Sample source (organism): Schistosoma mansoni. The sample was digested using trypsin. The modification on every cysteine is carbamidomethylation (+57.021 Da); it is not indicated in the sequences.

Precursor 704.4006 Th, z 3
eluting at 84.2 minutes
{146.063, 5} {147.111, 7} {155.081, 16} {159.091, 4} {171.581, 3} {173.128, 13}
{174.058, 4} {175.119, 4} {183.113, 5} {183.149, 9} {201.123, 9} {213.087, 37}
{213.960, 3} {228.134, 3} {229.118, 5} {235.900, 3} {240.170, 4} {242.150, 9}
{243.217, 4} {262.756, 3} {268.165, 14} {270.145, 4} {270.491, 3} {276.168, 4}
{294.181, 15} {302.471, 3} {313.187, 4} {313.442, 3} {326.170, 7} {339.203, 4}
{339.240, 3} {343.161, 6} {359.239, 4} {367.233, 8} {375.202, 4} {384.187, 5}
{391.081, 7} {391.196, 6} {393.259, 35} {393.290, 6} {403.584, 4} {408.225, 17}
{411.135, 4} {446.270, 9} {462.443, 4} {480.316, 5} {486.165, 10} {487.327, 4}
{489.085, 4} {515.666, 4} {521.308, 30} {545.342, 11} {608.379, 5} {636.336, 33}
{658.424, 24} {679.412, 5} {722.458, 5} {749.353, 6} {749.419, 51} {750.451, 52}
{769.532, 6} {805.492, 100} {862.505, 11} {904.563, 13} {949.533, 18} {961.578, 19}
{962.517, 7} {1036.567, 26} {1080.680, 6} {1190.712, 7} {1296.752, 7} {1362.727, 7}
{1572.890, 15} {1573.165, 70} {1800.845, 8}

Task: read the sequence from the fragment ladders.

The neutral mass of the precursor (m/z 704.4006, 3+) is 2110.180 Da.

With water plus a proton (19.018) as the starting point, the y ladder from the C-terminus reads:
y1 147.111: +128.093 = K
y2 294.181: +147.070 = F
y3 408.225: +114.044 = N
y4 521.308: +113.083 = L/I
y5 636.336: +115.028 = D
y6 749.419: +113.083 = L/I
y7 862.505: +113.086 = L/I
y8 949.533: +87.028 = S
y9 1036.567: +87.034 = S
Remaining mass between the last y ion and MH+: 1074.62 = an unresolved gap

The b series is read from the N-terminus and starts from a proton (1.007):
b2 155.081: +154.074 = tentatively G + P, order unknown
b3 268.165: +113.084 = L/I
b4 367.233: +99.068 = V
b5 480.316: +113.083 = L/I
b6 608.379: +128.063 = Q
b7 679.412: +71.033 = A
b8 750.451: +71.039 = A

Across the two ladders, b 750.451 to the complement of y 1036.567: 325.18 = an unresolved gap

From these steps alone: (154.074 Da)LVLQAA(325.18 Da)SSLLDLNFK. Any L could be I.

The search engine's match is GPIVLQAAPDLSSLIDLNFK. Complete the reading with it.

Gap 154.074 -> GP (154.074)
Gap 325.18 -> PDL (325.164)
Its calculated mass is 2110.167 Da, and the precursor gives 2110.180.

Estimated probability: 90%
Peaks accounted for:
  147.111 y1
  155.081 b2
  240.170 a3
  268.165 b3
  276.168 y2-H2O
  294.181 y2
  313.187 internal LQA
  326.170 internal PDL
  339.240 a4
  343.161 internal DLN
  367.233 b4
  375.202 internal LNF
  391.196 y3-NH3
  408.225 y3
  480.316 b5
  521.308 y4
  608.379 b6
  636.336 y5
  679.412 b7
  722.458 a8
  749.419 y6
  750.451 b8
  862.505 y7
  949.533 y8
  1036.567 y9